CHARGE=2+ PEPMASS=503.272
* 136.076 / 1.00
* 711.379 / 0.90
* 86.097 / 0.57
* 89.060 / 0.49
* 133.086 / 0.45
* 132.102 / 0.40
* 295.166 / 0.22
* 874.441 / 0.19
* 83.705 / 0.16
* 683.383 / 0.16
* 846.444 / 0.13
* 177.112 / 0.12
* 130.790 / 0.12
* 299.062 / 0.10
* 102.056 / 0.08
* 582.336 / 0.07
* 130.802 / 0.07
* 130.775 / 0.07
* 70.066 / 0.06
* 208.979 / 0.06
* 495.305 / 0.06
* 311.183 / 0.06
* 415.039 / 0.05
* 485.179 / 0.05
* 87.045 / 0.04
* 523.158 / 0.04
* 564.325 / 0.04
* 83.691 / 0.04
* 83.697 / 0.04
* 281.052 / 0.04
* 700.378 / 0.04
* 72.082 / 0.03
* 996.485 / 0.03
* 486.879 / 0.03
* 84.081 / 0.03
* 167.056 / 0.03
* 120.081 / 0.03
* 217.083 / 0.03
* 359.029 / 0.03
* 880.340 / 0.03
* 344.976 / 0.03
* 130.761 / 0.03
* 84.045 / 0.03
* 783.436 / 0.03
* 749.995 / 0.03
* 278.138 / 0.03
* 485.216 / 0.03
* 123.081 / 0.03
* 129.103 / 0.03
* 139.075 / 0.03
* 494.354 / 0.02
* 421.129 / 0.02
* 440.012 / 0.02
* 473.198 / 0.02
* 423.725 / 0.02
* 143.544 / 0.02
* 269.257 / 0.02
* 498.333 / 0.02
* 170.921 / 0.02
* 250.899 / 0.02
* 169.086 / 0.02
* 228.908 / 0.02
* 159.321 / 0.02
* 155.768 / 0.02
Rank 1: GPRLASEYL, firm
Mods: none
Formula: C45H72N12O14
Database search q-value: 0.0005
Species: Homo sapiens
Marked peaks:
| m/z | ion |
|---|---|
| 136.08 | imm(Y) |
| 711.38 | b7 |
| 86.10 | imm(L/I) |
| 132.10 | y1 |
| 295.17 | y2 |
| 874.44 | b8 |
| 683.38 | a7 |
| 846.44 | a8 |
| 102.06 | imm(E) |
| 582.34 | b6 |
| 70.07 | imm(P) |
| 495.31 | b5 |
| 311.18 | b3 |
| 564.33 | b6-H2O |
| 217.08 | int SE |
| 84.05 | imm(E-H2O) |

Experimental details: Material from Homo sapiens was analysed. About 98 million thawed leukemic blasts were snap-frozen. MHC class I peptides were immunopurified and analysed by label-free LC-MS/MS on a Q Exactive HF, mostly in two technical replicates per sample. Sample details: material: leukemic blasts; clinical group: acute myeloid leukemia; extract: MHC class I peptides. The peptides were analyzed without enzymatic digestion. Mass spectrometer used: Q Exactive HF.